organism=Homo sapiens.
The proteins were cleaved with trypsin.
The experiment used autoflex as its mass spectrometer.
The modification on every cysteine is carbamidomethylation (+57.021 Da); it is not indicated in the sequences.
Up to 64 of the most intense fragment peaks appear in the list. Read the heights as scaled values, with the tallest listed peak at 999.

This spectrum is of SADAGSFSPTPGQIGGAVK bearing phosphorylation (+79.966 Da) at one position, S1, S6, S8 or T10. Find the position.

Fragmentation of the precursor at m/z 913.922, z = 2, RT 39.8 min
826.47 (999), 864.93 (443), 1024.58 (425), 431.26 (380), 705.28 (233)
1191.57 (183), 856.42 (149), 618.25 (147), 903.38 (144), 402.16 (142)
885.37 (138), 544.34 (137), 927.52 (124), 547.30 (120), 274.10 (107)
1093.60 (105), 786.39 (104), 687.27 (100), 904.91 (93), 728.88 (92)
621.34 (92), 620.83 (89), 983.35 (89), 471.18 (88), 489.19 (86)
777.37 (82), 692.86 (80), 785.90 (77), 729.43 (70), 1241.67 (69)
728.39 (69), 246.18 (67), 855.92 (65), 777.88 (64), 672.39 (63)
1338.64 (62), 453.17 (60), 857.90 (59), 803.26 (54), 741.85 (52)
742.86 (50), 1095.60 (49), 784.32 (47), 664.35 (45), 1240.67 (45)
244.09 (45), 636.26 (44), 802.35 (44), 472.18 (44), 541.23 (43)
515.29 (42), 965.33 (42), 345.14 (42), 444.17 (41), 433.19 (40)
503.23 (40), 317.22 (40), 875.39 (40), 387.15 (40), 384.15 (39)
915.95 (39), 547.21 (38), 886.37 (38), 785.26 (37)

The site turns out to be S8: SADAGSFS(+79.97)PTPGQIGGAVK. Placement on S8 fits b6 at 489.19, y12 at 1191.57 and y13 at 1338.64; placement on S6 does not. Looking at b8 at 803.26, y10 at 927.52 and y11 at 1024.58, the match is with S8, not with T10. Checked against b3 at 274.10, b5 at 402.16 and y12 at 1191.57: S8 fits, no fit for S1.

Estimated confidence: confident
Identified fragments: 246.18 -> y2, 317.22 -> y3, 431.26 -> y5, 544.34 -> y6, 672.39 -> y7, 729.43 -> y8, 826.47 -> y9, 927.52 -> y10, 1024.58 -> y11, 1191.57 -> y12, 1338.64 -> y13, 741.85 -> y15++, 777.37 -> y16++, 274.10 -> b3, 345.14 -> b4, 402.16 -> b5, 489.19 -> b6, 636.26 -> b7, 803.26 -> b8, 1093.60 -> y12-H3PO4, 547.30 -> y12-H3PO4++, 1240.67 -> y13-H3PO4, 620.83 -> y13-H3PO4++, 664.35 -> y14-H3PO4++, 692.86 -> y15-H3PO4++, 728.39 -> y16-H3PO4++, 785.90 -> y17-H3PO4++, 384.15 -> b5-H2O, 471.18 -> b6-H2O, 618.25 -> b7-H2O, 705.28 -> b8-H3PO4, 785.26 -> b8-H2O, 802.35 -> b9-H3PO4, 903.38 -> b10-H3PO4, 983.35 -> b10-H2O, 864.93 -> precursor-H3PO4++, 904.91 -> precursor-H2O++, 244.09 -> int DAG, 621.34 -> y13-H3PO4++ isotope, 728.88 -> y16-H3PO4++ isotope, 1241.67 -> y13-H3PO4 isotope